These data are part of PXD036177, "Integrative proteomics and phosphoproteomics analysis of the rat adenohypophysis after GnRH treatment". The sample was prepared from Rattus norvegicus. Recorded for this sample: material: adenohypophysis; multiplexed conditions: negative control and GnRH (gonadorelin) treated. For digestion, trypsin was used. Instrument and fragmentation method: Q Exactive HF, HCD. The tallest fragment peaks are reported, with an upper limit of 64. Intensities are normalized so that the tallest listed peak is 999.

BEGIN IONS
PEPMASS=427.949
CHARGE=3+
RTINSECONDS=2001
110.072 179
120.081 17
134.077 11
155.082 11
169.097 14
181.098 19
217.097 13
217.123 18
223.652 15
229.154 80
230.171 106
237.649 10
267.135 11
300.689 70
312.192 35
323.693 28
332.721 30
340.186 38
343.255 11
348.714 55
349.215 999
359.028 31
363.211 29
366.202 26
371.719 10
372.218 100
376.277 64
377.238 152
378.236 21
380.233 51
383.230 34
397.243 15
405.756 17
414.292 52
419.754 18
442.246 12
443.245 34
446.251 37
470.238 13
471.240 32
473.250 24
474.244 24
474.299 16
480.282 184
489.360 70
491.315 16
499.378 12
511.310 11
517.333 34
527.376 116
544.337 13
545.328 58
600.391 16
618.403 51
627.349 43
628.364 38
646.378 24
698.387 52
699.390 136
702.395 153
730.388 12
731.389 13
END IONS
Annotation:
ion	m/z
imm(H)	110.072
tag ion	230.171
b4(2+)	332.721
b1	343.255
y1	376.277
y4(2+)	378.236
b5(2+)	397.243
b2	414.292
y2	489.360
a3	499.378
b3	527.376
y3-18	600.391
y3	618.403
Putative peptide: [+229.1629]-LALHELK[+229.1629]
Conf.: 99%
Modified residues: a TMT 6/10/11-plex tag on the N-terminus and a TMT 6/10/11-plex tag on K7 | Bond coverage: 6 of 6 | Protein match: GTP:AMP phosphotransferase AK3, mitochondrial (Ak3, P29411) | Location: 74-80 | Taxon: Rattus norvegicus | Observed mass: 1280.825 Da